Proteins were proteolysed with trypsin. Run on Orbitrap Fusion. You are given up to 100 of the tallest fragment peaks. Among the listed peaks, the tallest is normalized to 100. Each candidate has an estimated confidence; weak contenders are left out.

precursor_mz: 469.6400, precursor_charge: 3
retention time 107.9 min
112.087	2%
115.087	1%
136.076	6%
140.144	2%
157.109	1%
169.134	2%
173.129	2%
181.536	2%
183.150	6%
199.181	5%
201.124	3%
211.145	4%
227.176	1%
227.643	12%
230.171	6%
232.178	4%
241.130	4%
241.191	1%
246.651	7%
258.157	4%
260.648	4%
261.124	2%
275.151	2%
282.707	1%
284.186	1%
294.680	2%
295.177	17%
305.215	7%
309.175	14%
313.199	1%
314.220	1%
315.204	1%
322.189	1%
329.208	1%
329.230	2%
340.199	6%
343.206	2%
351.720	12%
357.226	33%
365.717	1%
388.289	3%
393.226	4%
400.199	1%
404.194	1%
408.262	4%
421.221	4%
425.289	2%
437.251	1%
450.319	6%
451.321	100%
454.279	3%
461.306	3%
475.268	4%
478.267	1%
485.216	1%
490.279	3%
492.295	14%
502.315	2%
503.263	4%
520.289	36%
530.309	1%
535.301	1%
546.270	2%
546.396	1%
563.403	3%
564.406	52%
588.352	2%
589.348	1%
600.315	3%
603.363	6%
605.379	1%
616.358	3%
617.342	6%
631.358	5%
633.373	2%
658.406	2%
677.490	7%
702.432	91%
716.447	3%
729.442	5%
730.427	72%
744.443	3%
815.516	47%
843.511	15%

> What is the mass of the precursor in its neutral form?
The value is 1405.898 Da, the product of (m/z − 1.00728) and 3.

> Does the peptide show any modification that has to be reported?
Yep: a TMTpro tag on K9.

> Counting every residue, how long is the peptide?
The peptide has 9 residues.

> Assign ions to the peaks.
451.321 -> y1 +K[+304.2071], 564.406 -> y2 +I, 282.707 -> y2(2+), 677.490 -> y3 +I, 201.124 -> b2 +VT, 357.226 -> b3 +R, 520.289 -> b4 +Y, 260.648 -> b4(2+), 617.342 -> b5 +P, 309.175 -> b5(2+), 730.427 -> b6 +L, 365.717 -> b6(2+), 843.511 -> b7 +I, 546.396 -> y2-18, 340.199 -> b3-17, 503.263 -> b4-17, 600.315 -> b5-17, 173.129 -> a2, 329.230 -> a3, 492.295 -> a4, 589.348 -> a5, 702.432 -> a6, 815.516 -> a7, 183.150 -> PL-28 internal, 199.181 -> LI-28 internal, 211.145 -> PL internal, 227.176 -> LI internal, 258.157 -> TR internal, 261.124 -> YP internal, 421.221 -> TRY internal, 530.309 -> RYPL internal, 112.087 -> Imm-R-17, 136.076 -> Imm-Y, 305.215 -> intact tag

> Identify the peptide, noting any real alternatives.
VTRYPLIIK[+304.2071]
Confidence in the match: firm, 99%